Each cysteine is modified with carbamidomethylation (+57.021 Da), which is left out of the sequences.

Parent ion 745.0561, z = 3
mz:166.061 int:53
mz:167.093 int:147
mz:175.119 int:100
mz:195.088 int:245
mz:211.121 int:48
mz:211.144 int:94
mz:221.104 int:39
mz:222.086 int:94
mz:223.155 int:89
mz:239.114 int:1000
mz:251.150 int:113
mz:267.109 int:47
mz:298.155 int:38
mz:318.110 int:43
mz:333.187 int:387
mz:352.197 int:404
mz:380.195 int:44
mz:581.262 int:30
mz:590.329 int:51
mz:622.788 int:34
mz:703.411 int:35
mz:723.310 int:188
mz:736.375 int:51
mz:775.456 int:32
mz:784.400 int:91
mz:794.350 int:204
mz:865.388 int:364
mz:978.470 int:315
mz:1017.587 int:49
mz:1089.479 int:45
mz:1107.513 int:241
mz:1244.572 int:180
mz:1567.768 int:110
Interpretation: THIWKPLLHEIAAGSMDTGR, probability 0.99
Calculated monoisotopic mass: 2232.1474 Da; Precursor error: -0.4 ppm; Matched intensity: 81%; Bonds covered: 11 of 19; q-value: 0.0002; Stretches of unproven order: T1-H2, W4-K5, P6-L8, G14-D17, T18-G19
Peak identities: 175.119 = y_1, 211.121 = a_2, 211.144 = PL internal, 221.104 = b_2-18, 223.155 = HI-28 internal, 239.114 = b_2, 251.150 = HI internal, 267.109 = HE internal, 333.187 = y_3, 352.197 = b_3, 380.195 = LHE internal, 590.329 = PLLHE internal, 622.788 = y_12(2+), 703.411 = PLLHEI internal, 723.310 = y_7, 784.400 = y_15(2+), 794.350 = y_8, 865.388 = y_9, 978.470 = y_10, 1107.513 = y_11, 1244.572 = y_12

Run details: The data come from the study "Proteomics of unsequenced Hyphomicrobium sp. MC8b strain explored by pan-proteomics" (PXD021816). Organism: Hyphomicrobium sp. MC8b. Differential label-free shotgun proteomics of the unsequenced dichloromethane-degrading bacterium Hyphomicrobium sp. MC8b grown with dichloromethane or methanol as sole carbon source (five biological replicates each in the study), searched against a pan-proteome database of 13 Hyphomicrobium genomes. The aim was to identify proteins needed for dichloromethane degradation, notably the DcmA dehalogenase. Experimental condition: strain: MC8b; material: cells; medium: mineral minimal medium; time: exponential phase; genome: PRJEB40967. Digestion of the proteins employed trypsin. The instrument was Q Exactive HF.